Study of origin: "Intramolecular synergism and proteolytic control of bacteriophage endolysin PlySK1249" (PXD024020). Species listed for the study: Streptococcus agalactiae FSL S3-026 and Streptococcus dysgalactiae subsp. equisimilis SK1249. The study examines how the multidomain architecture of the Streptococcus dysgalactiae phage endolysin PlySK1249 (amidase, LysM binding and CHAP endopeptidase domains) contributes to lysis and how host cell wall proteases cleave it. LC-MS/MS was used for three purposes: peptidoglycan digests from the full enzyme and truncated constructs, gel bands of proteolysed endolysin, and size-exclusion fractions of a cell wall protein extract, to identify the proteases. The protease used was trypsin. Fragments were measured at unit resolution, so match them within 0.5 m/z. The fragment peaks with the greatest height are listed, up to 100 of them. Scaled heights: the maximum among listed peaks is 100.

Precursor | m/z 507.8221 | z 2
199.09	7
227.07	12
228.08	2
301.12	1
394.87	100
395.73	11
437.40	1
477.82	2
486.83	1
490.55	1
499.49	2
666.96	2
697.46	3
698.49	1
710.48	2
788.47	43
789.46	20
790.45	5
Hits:
- LLPIFIGNK [0.90]
PTMs: none | Calculated mass: 1013.6274 Da | Explained intensity: 87% | Neutral mass: 1013.630 Da
Peak annotations:
- y7++, 394.87
- y7+, 788.47
- y7+ iso1, 789.46
- b2+, 227.07
- a2+, 199.09
- b6+, 697.46
- b4+, 437.40
- b6+ iso1, 698.49